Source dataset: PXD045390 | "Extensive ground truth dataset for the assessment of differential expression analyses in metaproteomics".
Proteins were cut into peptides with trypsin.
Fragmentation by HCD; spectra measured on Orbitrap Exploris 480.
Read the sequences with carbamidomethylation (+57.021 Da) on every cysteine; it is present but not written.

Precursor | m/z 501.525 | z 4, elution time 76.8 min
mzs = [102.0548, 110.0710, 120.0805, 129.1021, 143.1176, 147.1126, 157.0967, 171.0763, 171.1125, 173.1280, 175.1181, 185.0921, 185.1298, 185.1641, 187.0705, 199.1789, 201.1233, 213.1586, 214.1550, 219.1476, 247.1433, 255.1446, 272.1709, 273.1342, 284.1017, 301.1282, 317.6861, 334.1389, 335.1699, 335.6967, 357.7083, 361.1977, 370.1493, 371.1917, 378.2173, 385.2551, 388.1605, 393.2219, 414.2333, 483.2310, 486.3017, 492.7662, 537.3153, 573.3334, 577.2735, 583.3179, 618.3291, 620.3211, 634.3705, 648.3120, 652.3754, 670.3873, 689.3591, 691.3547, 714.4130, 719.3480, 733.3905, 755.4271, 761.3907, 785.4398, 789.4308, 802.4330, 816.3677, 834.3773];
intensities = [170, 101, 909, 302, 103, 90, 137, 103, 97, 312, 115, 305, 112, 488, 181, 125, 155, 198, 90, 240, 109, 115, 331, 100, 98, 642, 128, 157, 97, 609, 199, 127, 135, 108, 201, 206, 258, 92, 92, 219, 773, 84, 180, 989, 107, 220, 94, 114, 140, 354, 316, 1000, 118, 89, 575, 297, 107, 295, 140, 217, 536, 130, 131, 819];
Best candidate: ESTVADKVGFALAPDKGLGK (weak, 60%)
Neutral mass: 2002.071 Da
What each peak is: 102.0548 a1+ | 120.0805 immonium F | 129.1021 y1-H2O+ | 147.1126 y1+ | 357.7083 y7++ | 393.2219 y8++ | 714.4130 y7+ | 785.4398 y8+
Likely interfering peptide: YHSIFADPSTLPR, charge 3, m/z 501.92; its peaks: 175.1181 y1+ | 272.1709 y2+ | 301.1282 b2+ | 385.2551 y3+ | 388.1605 b3+ | 486.3017 y4+ | 573.3334 y5+ | 648.3120 b5+ | 670.3873 y6+ | 719.3480 b6+ | 834.3773 b7+